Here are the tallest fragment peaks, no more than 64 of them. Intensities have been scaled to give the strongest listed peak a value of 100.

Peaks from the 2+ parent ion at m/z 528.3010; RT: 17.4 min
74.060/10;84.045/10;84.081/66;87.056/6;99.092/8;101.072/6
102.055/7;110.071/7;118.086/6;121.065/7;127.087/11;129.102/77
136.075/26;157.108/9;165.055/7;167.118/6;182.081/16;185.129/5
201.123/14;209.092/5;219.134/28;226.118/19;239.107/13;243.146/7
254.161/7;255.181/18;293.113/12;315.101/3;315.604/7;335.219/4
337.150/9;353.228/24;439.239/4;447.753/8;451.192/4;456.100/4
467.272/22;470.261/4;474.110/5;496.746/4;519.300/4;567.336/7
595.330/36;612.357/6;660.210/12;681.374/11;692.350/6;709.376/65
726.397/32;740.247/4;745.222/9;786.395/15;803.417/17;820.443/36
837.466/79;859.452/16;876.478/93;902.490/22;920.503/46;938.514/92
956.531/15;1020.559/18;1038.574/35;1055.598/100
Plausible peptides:
* RPVNQNKTV (confidence 99%)
Chemical formula: C44H78N16O14
Protein: RNA-binding protein FXR1 (FXR1, P51114)
Protein's organism: Homo sapiens
Neutral mass: 1054.587 Da
Residues the ladder does not order: R1-P2
Interpreted peaks:
y1 118.086
y2 219.134
b2 254.161
b3 353.228
b4 467.272
b5 595.330
b6 709.376
b7 837.466
b8 938.514
y2-H2O 201.123
b3-H2O 335.219
b6-NH3 692.350
b7-NH3 820.443
b8-H2O 920.503
a5 567.336
a6 681.374
parent-H2O++ 519.300
parent 1055.598
imm. T 74.060
imm. Q-NH3 84.045
imm. K-NH3 84.081
imm. N 87.056
imm. Q 101.072

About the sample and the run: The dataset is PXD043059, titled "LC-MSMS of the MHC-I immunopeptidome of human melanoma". Sampled organism(s): Homo sapiens. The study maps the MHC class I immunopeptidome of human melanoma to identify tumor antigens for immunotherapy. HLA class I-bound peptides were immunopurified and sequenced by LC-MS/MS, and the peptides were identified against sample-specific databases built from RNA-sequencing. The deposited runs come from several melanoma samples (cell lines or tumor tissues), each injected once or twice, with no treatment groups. The sample: extract: MHC class I immunoprecipitated peptides. Proteolytic digestion was not part of the sample preparation. Mass spectrometer: orbitrap.